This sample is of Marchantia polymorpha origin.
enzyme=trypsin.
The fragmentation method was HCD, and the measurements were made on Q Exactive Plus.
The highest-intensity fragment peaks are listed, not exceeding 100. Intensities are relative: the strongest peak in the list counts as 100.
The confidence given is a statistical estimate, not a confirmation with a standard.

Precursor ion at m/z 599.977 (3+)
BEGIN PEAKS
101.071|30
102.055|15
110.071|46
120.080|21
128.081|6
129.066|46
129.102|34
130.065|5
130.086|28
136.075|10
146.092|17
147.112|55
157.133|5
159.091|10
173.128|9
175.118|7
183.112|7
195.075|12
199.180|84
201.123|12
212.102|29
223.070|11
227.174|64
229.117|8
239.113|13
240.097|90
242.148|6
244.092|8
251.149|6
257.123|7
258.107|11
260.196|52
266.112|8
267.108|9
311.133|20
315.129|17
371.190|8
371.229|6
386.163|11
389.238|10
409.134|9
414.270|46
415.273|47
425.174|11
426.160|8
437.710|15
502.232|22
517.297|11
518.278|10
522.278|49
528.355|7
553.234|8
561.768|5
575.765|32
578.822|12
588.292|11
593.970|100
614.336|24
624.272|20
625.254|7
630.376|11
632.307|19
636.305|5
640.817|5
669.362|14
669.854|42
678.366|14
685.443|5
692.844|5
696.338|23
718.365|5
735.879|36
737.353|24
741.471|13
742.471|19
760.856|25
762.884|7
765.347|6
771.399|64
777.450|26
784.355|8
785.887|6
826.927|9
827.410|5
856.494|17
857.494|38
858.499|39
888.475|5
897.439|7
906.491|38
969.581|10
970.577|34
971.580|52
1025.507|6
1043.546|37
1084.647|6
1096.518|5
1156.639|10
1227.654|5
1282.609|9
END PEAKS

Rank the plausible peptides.
QQADQALHEFLQEIK, very high

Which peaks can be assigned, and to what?
a1 = 101.071 | imm. E = 102.055 | imm. H = 110.071 | imm. F = 120.080 | y1-H2O = 129.102 | y1-NH3 = 130.086 | y1 = 147.112 | b2-H2O = 239.113 | b2-NH3 = 240.097 | int LQ = 242.148 | int DQ = 244.092 | int LH = 251.149 | b2 = 257.123 | int QE = 258.107 | y2 = 260.196 | int HE = 267.108 | b3-NH3 = 311.133 | int QAD = 315.129 | int LQE = 371.190 | y3-H2O = 371.229 | int ADQA = 386.163 | y3 = 389.238 | b4-H2O = 425.174 | b4-NH3 = 426.160 | b8-H2O++ = 437.710 | b9-H2O++ = 502.232 | y4 = 517.297 | y8++ = 522.278 | b5-H2O = 553.234 | b10-H2O++ = 575.765 | y9++ = 578.822 | p-H2O+++ = 593.970 | y10++ = 614.336 | b6-H2O = 624.272 | b6-NH3 = 625.254 | y5 = 630.376 | b11-H2O++ = 632.307 | y11-H2O++ = 669.362 | y11-NH3++ = 669.854 | y11++ = 678.366 | b12-H2O++ = 696.338 | y12++ = 735.879 | b7-H2O = 737.353 | b13-H2O++ = 760.856 | y13-NH3++ = 762.884 | y13++ = 771.399 | y6 = 777.450 | y7-H2O = 888.475 | y7 = 906.491 | y8 = 1043.546 | y9 = 1156.639 | y10 = 1227.654

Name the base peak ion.
The peak at m/z 593.970 belongs to p-H2O+++, i.e. the whole peptide after loss of water.

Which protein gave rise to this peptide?
Vacuolar protein 14 C-terminal Fig4-binding domain-containing protein (AXG93_4642s1000, A0A176VWU1), residues 361 to 375 (not unique: other genes encoding it, 1).

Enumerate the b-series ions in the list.
b2.